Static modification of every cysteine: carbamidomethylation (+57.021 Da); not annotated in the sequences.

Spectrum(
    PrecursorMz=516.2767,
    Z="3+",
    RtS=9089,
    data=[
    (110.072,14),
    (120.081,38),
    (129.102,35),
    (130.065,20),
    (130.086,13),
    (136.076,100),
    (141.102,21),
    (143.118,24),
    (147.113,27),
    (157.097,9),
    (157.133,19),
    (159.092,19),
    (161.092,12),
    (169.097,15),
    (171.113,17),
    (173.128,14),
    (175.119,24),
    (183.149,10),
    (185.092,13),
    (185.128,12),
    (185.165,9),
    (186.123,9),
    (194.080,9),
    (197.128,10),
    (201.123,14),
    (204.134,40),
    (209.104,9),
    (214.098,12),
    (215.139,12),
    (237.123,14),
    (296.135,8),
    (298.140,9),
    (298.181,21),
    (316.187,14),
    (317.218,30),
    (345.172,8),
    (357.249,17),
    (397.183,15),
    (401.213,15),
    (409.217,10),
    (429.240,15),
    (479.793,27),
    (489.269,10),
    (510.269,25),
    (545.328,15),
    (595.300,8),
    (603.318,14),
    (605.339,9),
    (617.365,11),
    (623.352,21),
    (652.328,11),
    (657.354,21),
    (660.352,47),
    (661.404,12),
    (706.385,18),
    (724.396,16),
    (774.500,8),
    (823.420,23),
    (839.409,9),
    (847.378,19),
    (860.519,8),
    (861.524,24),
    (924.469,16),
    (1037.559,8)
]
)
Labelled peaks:
ion	m/z
immonium Y	136.076
y6	660.352
y2	204.134
y1-H2O	129.102
y3	317.218
y1	147.113
b5	510.269
y7	823.420
b6	623.352
b7-H2O	706.385
y8	924.469
b7	724.396
y5	545.328
b4	397.183
immonium H	110.072
y1-NH3	130.086
a2	161.092
internal SAHL	409.217
y2-H2O	186.123
b6-H2O	605.339
internal SAH	296.135
y9	1037.559
Top candidate: TSAHLLTYDS(fo)ILGK (good)
Modified residues: formylation on S10 | Molecular formula: C69H111N17O23 | Mass error: +2.8 ppm | Bond coverage: 9 of 13 | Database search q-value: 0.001

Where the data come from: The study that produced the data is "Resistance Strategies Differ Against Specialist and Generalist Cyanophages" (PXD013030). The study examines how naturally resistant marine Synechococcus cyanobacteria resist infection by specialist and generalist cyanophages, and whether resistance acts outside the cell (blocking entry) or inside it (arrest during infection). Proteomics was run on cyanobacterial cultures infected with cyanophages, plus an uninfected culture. Sample details: organism: Synechococcus; treatment: uninfected. The peptides come from proteins digested with trypsin. MS2 spectra: HCD, acquired on Q Exactive.